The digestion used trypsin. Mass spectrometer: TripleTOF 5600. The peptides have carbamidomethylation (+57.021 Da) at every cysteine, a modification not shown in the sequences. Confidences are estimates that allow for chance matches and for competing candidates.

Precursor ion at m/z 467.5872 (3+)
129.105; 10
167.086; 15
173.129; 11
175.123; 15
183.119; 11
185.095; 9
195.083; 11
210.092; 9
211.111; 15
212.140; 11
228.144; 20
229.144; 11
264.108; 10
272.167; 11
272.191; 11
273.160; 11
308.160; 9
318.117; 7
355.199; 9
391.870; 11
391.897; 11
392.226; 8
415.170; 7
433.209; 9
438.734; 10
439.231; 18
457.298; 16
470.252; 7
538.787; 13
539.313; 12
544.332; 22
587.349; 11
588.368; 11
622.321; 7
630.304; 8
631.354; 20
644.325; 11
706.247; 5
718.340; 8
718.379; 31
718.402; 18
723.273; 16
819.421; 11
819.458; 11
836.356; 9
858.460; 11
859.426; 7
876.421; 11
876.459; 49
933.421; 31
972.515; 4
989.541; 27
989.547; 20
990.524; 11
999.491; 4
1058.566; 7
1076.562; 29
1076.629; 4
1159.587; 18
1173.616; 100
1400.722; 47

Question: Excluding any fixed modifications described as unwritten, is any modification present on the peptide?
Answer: No modification to report.

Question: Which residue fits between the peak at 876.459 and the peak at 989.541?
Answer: Here the gap is 113.082, a match for leucine or isoleucine (L/I) with its residue mass of 113.084.

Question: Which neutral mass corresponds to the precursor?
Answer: 1399.740 Da, obtained as 3 × (m/z − 1.00728).

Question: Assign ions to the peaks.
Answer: 211.111 = b2-NH3, 229.144 = y4²⁺, 272.167 = y2, 308.160 = b3-NH3, 438.734 = y9²⁺, 538.787 = y11²⁺, 631.354 = y6, 644.325 = y13²⁺, 718.379 = y7, 819.421 = y8, 859.426 = y9-NH3, 876.459 = y9, 972.515 = y10-NH3, 989.541 = y10, 1058.566 = y11-H2O, 1076.562 = y11, 1173.616 = y12

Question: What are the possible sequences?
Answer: INPSLGTSSSGKPR
Probability: 0.99
Runners-up: none found

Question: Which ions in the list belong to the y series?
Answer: y2, y4, y6, y7, y8, y9, y10, y11, y12 and y13.

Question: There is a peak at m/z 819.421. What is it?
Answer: The peak at m/z 819.421 is assigned to y8, which represents the last 8 residues (TSSSGKPR), charge 1+.

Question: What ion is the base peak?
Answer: Identity of m/z 1173.616: y12 - the last 12 residues (PSLGTSSSGKPR), charge 1+.

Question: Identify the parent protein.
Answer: Growth hormone receptor (Ghr, P16882), residues 39 to 52.